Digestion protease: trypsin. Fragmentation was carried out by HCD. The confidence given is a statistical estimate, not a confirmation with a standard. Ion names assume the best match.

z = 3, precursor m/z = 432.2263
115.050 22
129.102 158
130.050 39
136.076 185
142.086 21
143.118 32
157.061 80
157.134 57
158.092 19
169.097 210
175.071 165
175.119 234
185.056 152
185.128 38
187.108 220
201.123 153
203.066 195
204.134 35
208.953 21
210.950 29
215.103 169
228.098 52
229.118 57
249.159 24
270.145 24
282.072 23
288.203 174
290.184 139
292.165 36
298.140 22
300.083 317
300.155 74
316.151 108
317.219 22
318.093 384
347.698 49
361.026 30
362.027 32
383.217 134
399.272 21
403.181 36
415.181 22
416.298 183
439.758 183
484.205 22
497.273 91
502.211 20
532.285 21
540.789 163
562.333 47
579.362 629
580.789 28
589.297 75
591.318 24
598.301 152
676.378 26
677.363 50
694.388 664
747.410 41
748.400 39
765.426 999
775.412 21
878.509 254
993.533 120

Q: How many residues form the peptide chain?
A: 11 residues in total.

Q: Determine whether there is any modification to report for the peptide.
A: Negative.

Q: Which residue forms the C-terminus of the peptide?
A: R, that is, arginine.

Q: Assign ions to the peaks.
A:
175.119  y1+ +R
288.203  y2+ +L
416.298  y3+ +K
579.362  y4+ +Y
290.184  y4++
694.388  y5+ +D
347.698  y5++
765.426  y6+ +A
383.217  y6++
878.509  y7+ +L
439.758  y7++
993.533  y8+ +D
497.273  y8++
540.789  y9++ +S
598.301  y10++ +D
215.103  b2+ +VD
158.092  y1-NH3+
399.272  y3-NH3+
562.333  y4-NH3+
676.378  y5-H2O+
677.363  y5-NH3+
747.410  y6-H2O+
748.400  y6-NH3+
589.297  y10-H2O++
187.108  a2+
157.134  LA-CO internal
175.071  DS-CO internal
185.056  DS-H2O internal
185.128  LA internal
201.123  DL-CO internal
203.066  DS internal
229.118  DL internal
292.165  YK internal
298.140  SDL-H2O internal
300.083  DSD-H2O internal
300.155  DLA internal
316.151  SDL internal
318.093  DSD internal
415.181  DLAD internal
136.076  immonium Y

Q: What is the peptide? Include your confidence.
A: VDSDLADYKLR (prob. 99%)

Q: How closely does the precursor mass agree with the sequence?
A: Computed m/z 432.2261, giving +0.5 ppm error.